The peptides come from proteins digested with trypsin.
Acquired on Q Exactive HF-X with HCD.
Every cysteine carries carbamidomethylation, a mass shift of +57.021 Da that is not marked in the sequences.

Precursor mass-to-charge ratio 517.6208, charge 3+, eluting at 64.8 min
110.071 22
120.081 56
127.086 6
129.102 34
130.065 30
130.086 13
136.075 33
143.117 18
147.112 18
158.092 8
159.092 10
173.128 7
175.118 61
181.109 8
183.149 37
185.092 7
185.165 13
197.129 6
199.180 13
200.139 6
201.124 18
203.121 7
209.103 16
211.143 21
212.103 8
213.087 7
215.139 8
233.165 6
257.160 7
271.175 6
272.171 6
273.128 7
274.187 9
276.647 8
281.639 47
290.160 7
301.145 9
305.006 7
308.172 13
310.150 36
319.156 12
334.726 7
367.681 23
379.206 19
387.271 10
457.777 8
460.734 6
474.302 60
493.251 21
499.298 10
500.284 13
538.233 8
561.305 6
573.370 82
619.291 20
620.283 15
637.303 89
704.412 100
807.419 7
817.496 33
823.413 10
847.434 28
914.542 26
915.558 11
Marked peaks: y1 (175.118), y2 (274.187), y3 (387.271), y4 (474.302), y5 (573.370), y6 (704.412), y7 (817.496), y8 (914.542), y8++ (457.777), b2 (209.103), b3 (308.172), b4 (379.206), b5 (493.251), b7 (637.303), b7++ (319.156), b8++ (367.681), b9 (847.434), y1-NH3 (158.092), y2-NH3 (257.160), b3-H2O (290.160), b6-H2O++ (281.639), b7-H2O (619.291), b7-NH3 (620.283), b7-H2O++ (310.150), a2 (181.109), int(SL-CO) (173.128), int(PL-CO) (183.149), int(SL) (201.124), int(PL) (211.143), imm(H) (110.071)
Proposed peptides:
1. HAVANSGPLMVSLVR, almost certain, 99%
Matched intensity: 67%
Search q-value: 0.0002
Neutral mass: 1549.841 Da
Order not shown by the fragments: H1-A2, S6-G7